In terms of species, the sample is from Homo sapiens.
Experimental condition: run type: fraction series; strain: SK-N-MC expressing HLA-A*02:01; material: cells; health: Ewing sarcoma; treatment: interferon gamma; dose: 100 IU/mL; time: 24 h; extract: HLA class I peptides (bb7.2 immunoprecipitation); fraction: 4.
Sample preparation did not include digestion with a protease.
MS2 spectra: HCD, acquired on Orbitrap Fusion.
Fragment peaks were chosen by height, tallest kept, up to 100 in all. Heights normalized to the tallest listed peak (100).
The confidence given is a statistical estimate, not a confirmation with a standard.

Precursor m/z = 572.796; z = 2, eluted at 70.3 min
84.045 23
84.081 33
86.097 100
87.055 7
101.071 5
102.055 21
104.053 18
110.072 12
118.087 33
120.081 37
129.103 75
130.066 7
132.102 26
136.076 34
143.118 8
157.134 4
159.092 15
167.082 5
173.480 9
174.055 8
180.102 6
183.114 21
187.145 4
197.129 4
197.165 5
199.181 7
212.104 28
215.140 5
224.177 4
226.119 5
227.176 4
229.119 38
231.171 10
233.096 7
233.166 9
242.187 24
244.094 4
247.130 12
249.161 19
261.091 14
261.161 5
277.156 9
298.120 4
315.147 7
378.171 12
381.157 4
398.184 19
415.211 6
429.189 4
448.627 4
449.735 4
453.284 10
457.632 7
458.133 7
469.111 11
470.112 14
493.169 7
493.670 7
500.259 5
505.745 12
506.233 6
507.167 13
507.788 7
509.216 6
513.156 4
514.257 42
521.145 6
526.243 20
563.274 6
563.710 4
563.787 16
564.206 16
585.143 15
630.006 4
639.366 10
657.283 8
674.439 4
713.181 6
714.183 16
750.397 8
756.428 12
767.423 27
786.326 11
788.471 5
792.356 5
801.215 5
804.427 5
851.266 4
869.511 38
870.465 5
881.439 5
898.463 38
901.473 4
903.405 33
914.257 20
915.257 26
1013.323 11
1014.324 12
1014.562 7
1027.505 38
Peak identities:
y1 118.087
y2 247.130
y3 378.171
y4 506.233
y7 903.405
b2 242.187
b4 453.284
b5 639.366
b6 767.423
b7 898.463
b7^2 449.735
b8 1027.505
b8^2 514.257
y2-18 229.119
b2-18 224.177
b6-17 750.397
b7-17 881.439
b8-17^2 505.745
a7 870.465
precursor-18^2 563.787
int(PNW) 398.184
int(NWQ) 429.189
int(PNWQ) 526.243
int(PNWQM) 657.283
int(PNWQME) 786.326
E-18 immonium 84.045
K-17 immonium 84.081
L/I immonium 86.097
N immonium 87.055
Q immonium 101.071
E immonium 102.055
M immonium 104.053
W immonium 159.092
Peptide: KLPNWQMEV (confidence 99%)
Mods: none
Calculated mass: 1143.5747 Da
Share of listed intensity explained: 48%
From protein: Krueppel-like factor 10 (KLF10, Q13118)
Residues: 456-464
Order not shown by the fragments: K1-L2, P3-N4
Likely co-fragmented peptide: YIIEREPLI, charge 2, m/z 573.33; its peaks: y1 132.102, b2 277.156, y6 756.428, b6 804.427, y7 869.511, b8 1014.562